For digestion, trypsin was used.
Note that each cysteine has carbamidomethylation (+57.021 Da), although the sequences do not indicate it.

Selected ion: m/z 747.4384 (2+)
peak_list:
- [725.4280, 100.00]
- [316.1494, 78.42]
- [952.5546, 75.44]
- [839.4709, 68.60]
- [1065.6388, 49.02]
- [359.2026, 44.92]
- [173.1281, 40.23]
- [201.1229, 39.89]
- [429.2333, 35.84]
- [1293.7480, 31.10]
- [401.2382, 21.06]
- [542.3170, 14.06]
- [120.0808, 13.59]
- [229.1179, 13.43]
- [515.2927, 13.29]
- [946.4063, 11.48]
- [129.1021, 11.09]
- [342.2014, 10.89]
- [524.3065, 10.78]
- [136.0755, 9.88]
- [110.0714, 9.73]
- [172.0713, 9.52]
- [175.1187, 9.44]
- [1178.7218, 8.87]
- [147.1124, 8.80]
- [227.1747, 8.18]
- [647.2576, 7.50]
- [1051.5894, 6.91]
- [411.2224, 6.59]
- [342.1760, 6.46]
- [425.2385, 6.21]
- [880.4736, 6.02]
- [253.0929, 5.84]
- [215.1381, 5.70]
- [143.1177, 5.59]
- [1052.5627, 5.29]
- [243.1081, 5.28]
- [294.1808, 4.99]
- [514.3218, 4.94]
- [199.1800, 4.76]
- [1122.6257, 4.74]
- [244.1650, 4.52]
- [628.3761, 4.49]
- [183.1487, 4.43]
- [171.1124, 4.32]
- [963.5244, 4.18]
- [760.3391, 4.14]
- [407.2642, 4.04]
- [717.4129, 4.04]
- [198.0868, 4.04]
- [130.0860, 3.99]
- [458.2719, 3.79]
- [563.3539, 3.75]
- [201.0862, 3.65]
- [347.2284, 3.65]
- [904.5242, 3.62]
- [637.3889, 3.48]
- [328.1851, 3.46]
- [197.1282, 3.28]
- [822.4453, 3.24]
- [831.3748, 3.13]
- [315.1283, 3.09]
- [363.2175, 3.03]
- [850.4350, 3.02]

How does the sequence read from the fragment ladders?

A neutral mass of 1492.862 Da follows from the precursor at m/z 747.4384 with charge 2+.

y ions, from the C-terminus, starting at water plus a proton (19.018):
y1 175.1187: +156.1009 = R
y3 359.2026: +184.0839 = maybe P + S; order not shown
y4 458.2719: +99.0693 = V
y5 515.2927: +57.0208 = G
y6 628.3761: +113.0834 = L/I
y7 725.4280: +97.0519 = P
y8 839.4709: +114.0429 = N
y9 952.5546: +113.0837 = L/I
y10 1065.6388: +113.0842 = L/I
y11 1178.7218: +113.0830 = L/I
y12 1293.7480: +115.0262 = D
From the last y ion to the intact peptide (MH+): 200.12 = maybe L/I + S, or T + V; order not shown

For the b series, read from the N-terminus and start from a proton (1.007):
b2 201.1229: +200.1156 = maybe L/I + S, or T + V; order not shown
b3 316.1494: +115.0265 = D
b4 429.2333: +113.0839 = L/I
b5 542.3170: +113.0837 = L/I

These singly charged ions give only part of the sequence: <gap 200.1156>DLLLNPLGV<gap 184.0839>R. Any L could be I.

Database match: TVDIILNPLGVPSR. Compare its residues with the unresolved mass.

200.1156: TV, 200.116 by calculation
184.0839: PS, 184.085 by calculation
Peptide mass: 1492.861 Da (calculated).

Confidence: very high, 99%
Fragment matches: y1 175.1187, y3 359.2026, y4 458.2719, y5 515.2927, y6 628.3761, y7 725.4280, y7++ 363.2175, y8 839.4709, y9 952.5546, y10 1065.6388, y11 1178.7218, y12 1293.7480, b2 201.1229, b3 316.1494, b4 429.2333, b5 542.3170, y3-NH3 342.1760, y8-NH3 822.4453, b4-H2O 411.2224, b5-H2O 524.3065, b6-H2O 637.3889, a2 173.1281, a4 401.2382, a5 514.3218, int LG-CO 143.1177, int LG 171.1124, int VP 197.1282, int II-CO 199.1800, int II 227.1747, int DI 229.1179, int VDI 328.1851, int DII 342.2014
Probable second peptide in the scan: HM[Oxidation]FTNLADIETAYAEAVTVK [z=3] - y1 147.1124, y3 347.2284, b5 647.2576, y7 717.4129, b6 760.3391, b7 831.3748, y8 880.4736, b8 946.4063, y10 1052.5627